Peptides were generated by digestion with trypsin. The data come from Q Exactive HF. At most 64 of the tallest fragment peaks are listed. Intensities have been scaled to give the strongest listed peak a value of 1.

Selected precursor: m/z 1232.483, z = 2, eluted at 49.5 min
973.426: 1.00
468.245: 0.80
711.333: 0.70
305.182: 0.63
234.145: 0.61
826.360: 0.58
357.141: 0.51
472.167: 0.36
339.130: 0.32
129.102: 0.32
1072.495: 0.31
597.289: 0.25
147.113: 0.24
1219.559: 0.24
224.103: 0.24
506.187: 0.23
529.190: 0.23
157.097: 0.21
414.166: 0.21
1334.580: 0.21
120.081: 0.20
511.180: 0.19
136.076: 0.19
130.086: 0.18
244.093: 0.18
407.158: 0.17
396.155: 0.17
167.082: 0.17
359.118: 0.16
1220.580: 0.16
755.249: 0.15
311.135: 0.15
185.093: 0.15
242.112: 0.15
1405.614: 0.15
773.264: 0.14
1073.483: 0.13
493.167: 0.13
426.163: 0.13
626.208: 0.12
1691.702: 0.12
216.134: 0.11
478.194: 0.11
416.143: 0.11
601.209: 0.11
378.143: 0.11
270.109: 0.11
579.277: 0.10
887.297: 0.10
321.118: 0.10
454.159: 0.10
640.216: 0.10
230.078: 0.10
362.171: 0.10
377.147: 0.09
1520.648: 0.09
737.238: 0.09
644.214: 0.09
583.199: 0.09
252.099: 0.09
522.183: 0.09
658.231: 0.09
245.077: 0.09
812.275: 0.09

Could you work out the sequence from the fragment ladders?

The precursor's neutral mass is 2462.951 Da, given m/z 1232.483 and charge 2+.

The y ions, taken from the C-terminus, build up from water plus a proton (19.018):
y1 147.113: +128.095 = K
y2 234.145: +87.032 = S
y3 305.182: +71.037 = A
y4 468.245: +163.063 = Y
y5 597.289: +129.044 = E
y6 711.333: +114.044 = N
y7 826.360: +115.027 = D
y8 973.426: +147.066 = F
y9 1072.495: +99.069 = V
y10 1219.559: +147.064 = F
y11 1334.580: +115.021 = D
y12 1405.614: +71.034 = A
y13 1520.648: +115.034 = D
y15 1691.702: +171.054 = possibly G + N (order not shown)
Final y -> MH+: 772.26 = a gap (residues unknown)

b series (read from the N-terminus; start 1.007, a proton):
b(n) 270.109: +269.102 = a gap (residues unknown)
b(n) 357.141: +87.032 = S
b(n) 414.166: +57.025 = G
b(n) 529.190: +115.024 = D
b(n) 644.214: +115.024 = D
b(n) 773.264: +129.050 = E

Reading, N- to C-terminus: (269.102 Da)SGDDE(171.054 Da)DADFVFDNEYASK (unresolved stretches are given as masses).

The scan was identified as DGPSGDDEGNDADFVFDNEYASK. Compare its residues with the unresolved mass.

DGP accounts for the 269.102 gap (calc. 269.101).
GN accounts for the 171.054 gap (calc. 171.064).
Its calculated mass is 2462.962 Da, and the precursor gives 2462.951.

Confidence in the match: 99%
Ion assignments: 120.081 imm(F); 129.102 y1-H2O; 130.086 y1-NH3; 136.076 imm(Y); 147.113 y1; 157.097 int. PS-CO; 167.082 int. PS-H2O; 185.093 int. PS; 216.134 y2-H2O; 230.078 int. ND; 234.145 y2; 242.112 a3; 244.093 int. NE; 245.077 int. DE; 252.099 b3-H2O; 270.109 b3; 305.182 y3; 339.130 b4-H2O; 357.141 b4; 359.118 int. DNE; 362.171 int. DFV; 377.147 int. FDN; 396.155 b5-H2O; 407.158 int. NEY; 414.166 b5; 416.143 int. DEGN; 468.245 y4; 472.167 int. PSGDD; 478.194 int. NEYA; 506.187 int. FDNE; 511.180 b6-H2O; 522.183 int. DNEY; 529.190 b6; 579.277 y5-H2O; 597.289 y5; 601.209 int. PSGDDE; 626.208 b7-H2O; 644.214 b7; 711.333 y6; 755.249 b8-H2O; 773.264 b8; 812.275 b9-H2O; 826.360 y7; 973.426 y8; 1072.495 y9; 1219.559 y10; 1334.580 y11; 1405.614 y12; 1520.648 y13; 1691.702 y15